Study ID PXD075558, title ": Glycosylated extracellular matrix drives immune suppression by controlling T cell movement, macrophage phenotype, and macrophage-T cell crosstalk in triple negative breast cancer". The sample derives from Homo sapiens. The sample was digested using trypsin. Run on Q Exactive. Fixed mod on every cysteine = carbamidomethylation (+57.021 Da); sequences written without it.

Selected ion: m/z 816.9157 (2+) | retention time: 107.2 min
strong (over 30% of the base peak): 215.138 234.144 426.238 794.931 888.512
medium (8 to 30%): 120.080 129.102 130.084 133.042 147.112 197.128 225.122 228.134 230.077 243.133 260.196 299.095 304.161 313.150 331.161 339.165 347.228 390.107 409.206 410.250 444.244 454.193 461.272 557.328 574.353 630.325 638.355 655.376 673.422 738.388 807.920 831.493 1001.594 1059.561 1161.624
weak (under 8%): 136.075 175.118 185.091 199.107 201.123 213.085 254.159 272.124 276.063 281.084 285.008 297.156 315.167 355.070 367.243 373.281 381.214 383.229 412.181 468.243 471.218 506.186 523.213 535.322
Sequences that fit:
* EINDCIGGTVLNISK	0.99
Modified residues: only the fixed ones; Chemical formula: C68H117N19O25S; Calculated monoisotopic mass: 1631.8189 Da; Error: -1.2 ppm; Share of listed intensity explained: 56%; Bond coverage: 11 of 14; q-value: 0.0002; Neutral mass: 1631.817 Da; Residues whose order the peaks leave open: E1-I2, N3-D4, G8-T9
Fragment assignments: 129.102 is y1-H2O; 130.084 is y1-NH3; 133.042 is immonium C(cam); 147.112 is y1; 201.123 is int TV; 215.138 is a2; 225.122 is b2-H2O; 228.134 is int IN; 230.077 is int ND; 234.144 is y2; 243.133 is b2; 276.063 is int DC; 297.156 is int NIS-H2O; 315.167 is int NIS; 339.165 is b3-H2O; 347.228 is y3; 390.107 is int NDC; 444.244 is y4-NH3; 454.193 is b4-H2O; 461.272 is y4; 557.328 is y5-NH3; 574.353 is y5; 673.422 is y6; 831.493 is y8; 888.512 is y9; 1001.594 is y10; 1161.624 is y11